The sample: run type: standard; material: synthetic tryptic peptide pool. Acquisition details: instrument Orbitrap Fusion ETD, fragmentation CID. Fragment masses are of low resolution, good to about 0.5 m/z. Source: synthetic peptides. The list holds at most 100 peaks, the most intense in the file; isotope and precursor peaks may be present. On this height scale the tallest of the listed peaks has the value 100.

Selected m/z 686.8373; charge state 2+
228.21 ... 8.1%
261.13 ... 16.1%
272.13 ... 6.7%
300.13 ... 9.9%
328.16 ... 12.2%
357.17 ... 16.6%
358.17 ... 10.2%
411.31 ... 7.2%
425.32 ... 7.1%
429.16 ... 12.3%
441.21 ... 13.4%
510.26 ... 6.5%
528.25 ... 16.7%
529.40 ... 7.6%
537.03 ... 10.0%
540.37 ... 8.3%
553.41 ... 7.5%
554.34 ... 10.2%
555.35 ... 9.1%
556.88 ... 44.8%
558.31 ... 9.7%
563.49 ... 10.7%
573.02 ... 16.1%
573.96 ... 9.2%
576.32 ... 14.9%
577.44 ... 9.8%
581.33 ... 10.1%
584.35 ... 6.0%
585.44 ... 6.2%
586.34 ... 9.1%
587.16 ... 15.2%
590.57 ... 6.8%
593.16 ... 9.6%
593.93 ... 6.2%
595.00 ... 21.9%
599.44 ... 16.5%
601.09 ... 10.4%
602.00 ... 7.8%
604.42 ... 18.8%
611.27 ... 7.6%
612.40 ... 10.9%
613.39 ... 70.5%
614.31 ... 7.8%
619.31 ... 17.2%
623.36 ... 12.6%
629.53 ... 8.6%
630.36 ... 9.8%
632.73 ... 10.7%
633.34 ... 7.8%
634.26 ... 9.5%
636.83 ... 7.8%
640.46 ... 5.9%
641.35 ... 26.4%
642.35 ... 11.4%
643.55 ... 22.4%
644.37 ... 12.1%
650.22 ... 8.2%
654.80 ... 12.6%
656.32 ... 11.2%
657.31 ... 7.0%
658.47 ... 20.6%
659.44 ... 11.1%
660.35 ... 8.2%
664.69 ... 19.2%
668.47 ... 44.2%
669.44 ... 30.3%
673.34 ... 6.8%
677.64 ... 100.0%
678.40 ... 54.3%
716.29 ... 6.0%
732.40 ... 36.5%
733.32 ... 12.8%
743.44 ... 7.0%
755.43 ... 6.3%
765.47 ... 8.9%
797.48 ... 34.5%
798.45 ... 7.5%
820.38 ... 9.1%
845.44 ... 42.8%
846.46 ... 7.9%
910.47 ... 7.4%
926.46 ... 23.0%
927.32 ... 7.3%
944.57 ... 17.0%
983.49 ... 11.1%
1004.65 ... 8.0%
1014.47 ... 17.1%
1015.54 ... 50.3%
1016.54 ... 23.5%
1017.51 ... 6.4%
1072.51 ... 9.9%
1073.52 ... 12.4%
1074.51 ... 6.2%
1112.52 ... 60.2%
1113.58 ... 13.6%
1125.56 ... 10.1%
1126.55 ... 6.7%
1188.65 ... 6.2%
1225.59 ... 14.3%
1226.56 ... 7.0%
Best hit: SPDEVLREGELE
Estimated probability: 0.99
Close rivals: none in contention
Calculated mass: 1371.6518 Da; Share of listed intensity explained: 47%; Backbone bonds with an ion: 11 of 11; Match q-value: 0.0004; Precursor neutral mass: 1371.660 Da; Termini: one end was not made by the enzyme; Residues whose order the peaks leave open: none
Ion assignments: 261.13 -> y2 | 576.32 -> y5 | 732.40 -> y6 | 845.44 -> y7 | 944.57 -> y8 | 1073.52 -> y9 | 1188.65 -> y10 | 595.00 -> y10^2 | 643.55 -> y11^2 | 300.13 -> b3 | 429.16 -> b4 | 528.25 -> b5 | 641.35 -> b6 | 797.48 -> b7 | 926.46 -> b8 | 983.49 -> b9 | 1112.52 -> b10 | 556.88 -> b10^2 | 1225.59 -> b11 | 613.39 -> b11^2 | 411.31 -> b4-H2O | 510.26 -> b5-H2O | 623.36 -> b6-H2O | 272.13 -> a3 | 677.64 -> precursor-H2O^2 | 529.40 -> b5 iso1 | 642.35 -> b6 iso1 | 733.32 -> y6 iso1 | 798.45 -> b7 iso1 | 846.46 -> y7 iso1 | 927.32 -> b8 iso1 | 1074.51 -> y9 iso1 | 1113.58 -> b10 iso1 | 1226.56 -> b11 iso1